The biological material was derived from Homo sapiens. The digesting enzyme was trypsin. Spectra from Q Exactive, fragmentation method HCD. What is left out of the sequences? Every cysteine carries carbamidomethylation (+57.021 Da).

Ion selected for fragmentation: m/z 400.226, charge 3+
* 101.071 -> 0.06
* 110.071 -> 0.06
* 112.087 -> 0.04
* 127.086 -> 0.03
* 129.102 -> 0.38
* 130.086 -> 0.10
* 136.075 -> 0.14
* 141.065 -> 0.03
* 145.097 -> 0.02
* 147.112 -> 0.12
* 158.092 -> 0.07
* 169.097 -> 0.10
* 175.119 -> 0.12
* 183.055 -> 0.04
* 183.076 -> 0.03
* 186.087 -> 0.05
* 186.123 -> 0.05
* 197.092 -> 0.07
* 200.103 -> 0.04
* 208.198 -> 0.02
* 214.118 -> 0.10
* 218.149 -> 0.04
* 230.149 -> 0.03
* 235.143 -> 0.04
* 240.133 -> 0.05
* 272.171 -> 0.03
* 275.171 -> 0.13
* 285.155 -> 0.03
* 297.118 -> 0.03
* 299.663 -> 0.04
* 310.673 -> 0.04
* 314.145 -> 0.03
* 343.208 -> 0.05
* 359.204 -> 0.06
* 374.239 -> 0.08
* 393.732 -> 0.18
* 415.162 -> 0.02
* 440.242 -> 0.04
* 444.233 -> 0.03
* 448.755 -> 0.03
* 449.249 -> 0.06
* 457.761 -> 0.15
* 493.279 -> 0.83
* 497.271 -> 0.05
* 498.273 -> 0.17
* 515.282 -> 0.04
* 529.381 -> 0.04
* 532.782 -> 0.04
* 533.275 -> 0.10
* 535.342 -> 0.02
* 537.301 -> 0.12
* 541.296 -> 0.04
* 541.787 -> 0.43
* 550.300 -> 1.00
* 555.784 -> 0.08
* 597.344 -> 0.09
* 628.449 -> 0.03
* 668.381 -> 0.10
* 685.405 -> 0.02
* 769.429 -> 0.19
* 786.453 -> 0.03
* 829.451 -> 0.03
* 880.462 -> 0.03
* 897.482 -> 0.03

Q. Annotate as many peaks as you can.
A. y1 (175.12), y2 (272.17), y3 (359.20), y6 (685.41), y6(2+) (343.21), y7 (786.45), y7(2+) (393.73), y8(2+) (457.76), y9(2+) (493.28), y10(2+) (550.30), b2 (214.12), b3 (285.16), y1-17 (158.09), y4-17 (498.27), y5-17 (597.34), y6-17 (668.38), y7-17 (769.43), y8-17 (897.48), y8-18(2+) (448.76), y8-17(2+) (449.25), y10-18(2+) (541.30), y10-17(2+) (541.79), b2-17 (197.09), a2 (186.12), internal NA (186.09), internal AQ (200.10), internal NAQ (314.15), imm. Q (101.07), imm. R-17 (112.09)

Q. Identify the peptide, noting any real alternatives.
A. VNAQTAVRSPR
How sure: 99%
Next best: -